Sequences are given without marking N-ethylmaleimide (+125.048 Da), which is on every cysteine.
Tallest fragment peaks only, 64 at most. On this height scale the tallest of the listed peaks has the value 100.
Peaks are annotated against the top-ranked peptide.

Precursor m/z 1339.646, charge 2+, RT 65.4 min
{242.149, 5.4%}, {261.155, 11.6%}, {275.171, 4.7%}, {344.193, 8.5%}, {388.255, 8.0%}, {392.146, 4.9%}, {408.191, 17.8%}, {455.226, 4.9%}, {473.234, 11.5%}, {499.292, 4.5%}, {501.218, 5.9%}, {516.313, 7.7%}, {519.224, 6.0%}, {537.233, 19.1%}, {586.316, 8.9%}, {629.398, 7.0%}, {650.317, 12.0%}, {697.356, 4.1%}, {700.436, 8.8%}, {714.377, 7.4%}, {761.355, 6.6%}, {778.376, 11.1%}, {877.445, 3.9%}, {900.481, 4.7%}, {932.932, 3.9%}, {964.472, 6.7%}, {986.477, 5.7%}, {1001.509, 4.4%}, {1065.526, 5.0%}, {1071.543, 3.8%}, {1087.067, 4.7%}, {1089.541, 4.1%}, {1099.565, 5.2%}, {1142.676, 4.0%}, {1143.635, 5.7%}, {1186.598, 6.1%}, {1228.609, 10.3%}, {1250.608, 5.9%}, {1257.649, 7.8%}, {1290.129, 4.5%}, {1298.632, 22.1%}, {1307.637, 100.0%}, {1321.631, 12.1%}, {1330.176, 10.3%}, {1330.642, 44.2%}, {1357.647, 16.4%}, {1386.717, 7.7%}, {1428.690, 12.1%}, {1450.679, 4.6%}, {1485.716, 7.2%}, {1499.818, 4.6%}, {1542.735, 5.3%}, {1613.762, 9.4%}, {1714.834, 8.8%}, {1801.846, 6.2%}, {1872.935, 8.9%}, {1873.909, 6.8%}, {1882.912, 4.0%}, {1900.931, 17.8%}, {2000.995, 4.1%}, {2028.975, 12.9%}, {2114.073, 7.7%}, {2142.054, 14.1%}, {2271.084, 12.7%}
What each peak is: y2 +NK 261.155; y3 +M(+15.99) 408.191; y4 +E 537.233; y5 +I 650.317; y6 +Q 778.376; y7 +V 877.445; y8 +S 964.472; y9 +T 1065.526; y12 +GGA 1250.608; y13 +A 1321.631; y14 +E 1450.679; y20²⁺ 1089.541; b4 501.218; b8 986.477; b9 +L 1099.565; b10 +E 1228.609; b11 +E 1357.647; b12 +A 1428.690; b13 +G 1485.716; b14 +G 1542.735; b15 +A 1613.762; b16 +T 1714.834; b17 +S 1801.846; b18 +V 1900.931; b19 +Q 2028.975; b20 +I 2142.054; b20²⁺ 1071.543; b21 +E 2271.084; y3-CH4SO 344.193; y4-CH4SO 473.234; y4-H2O 519.224; y5-CH4SO 586.316; y6-CH4SO 714.377; y6-NH3 761.355; y8-CH4SO 900.481; y13-CH4SO 1257.649; y19-CH4SO 2000.995; b18-H2O 1882.912; a20 2114.073; parent-CH4SO²⁺ 1307.637; parent-H2O²⁺ 1330.642; int QI 242.149
Sequence: ELEEISERLEEAGGATSVQIEM(+15.99)NK, probability 98%
Modified residues: oxidation on M22; Formula: C110H184N30O45S; Monoisotopic mass: 2677.2753 Da; Precursor neutral mass: 2677.277 Da
Looks chimeric with: EFDISQQNSKIEDEQALALQLQK, 2+, precursor 1338.18. Ions: y2 275.171; y3 388.255; b3 392.146; y4 516.313; y5 629.398; y6 700.436

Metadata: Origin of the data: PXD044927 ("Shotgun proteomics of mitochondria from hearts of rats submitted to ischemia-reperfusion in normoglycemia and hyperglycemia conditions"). The sample material stems from Rattus norvegicus. Study of how hyperglycemia affects heart sensitivity to ischemia-reperfusion. Isolated rat hearts were perfused ex vivo with normoglycemic or hyperglycemic Krebs-Henseleit buffer and submitted to ischemia-reperfusion, and cardiac mitochondria were analysed by label-free shotgun proteomics. Protease: trypsin. Analysis was carried out on Q Exactive HF.